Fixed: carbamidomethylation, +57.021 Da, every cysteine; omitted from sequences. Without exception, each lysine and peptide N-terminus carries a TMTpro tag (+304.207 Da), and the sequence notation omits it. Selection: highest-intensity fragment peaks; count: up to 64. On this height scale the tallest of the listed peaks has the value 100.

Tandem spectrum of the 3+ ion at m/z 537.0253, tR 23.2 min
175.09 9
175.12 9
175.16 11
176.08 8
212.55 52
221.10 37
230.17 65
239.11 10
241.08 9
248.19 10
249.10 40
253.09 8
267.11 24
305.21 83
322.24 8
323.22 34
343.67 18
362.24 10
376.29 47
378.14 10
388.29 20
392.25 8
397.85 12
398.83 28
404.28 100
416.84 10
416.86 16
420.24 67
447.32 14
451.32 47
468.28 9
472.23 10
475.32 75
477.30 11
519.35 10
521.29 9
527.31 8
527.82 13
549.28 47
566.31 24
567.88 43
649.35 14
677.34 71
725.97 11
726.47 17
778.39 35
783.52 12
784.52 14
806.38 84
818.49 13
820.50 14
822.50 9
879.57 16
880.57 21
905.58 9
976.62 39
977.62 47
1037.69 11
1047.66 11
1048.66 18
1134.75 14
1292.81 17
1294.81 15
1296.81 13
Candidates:
1) VAPPGKK - 90%
Chemical formula: C56[13C]21H132N12[15N]6O17 | Monoisotopic mass: 1608.0544 Da | Precursor mass error: -0.2 ppm | Bonds covered: 4 of 6 | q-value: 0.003 | Protein match: N-acylglucosamine 2-epimerase (Renbp, P51607) | Position in protein: 97-103 | Neutral mass: 1608.054 Da | Order taken from the database: P4-K6
Peak annotations: 305.21 [tag ion]; 376.29 [a1]; 404.28 [b1]; 447.32 [a2]; 451.32 [y1]; 475.32 [b2]; 519.35 [y4++]; 567.88 [y5++]; 1037.69 [y4]; 1134.75 [y5]

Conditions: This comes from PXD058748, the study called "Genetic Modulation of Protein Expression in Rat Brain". Sample: Rattus norvegicus. Experimental condition: material: whole brain. The peptides come from proteins digested with trypsin. MS instrument: Orbitrap Fusion | fragmentation: HCD.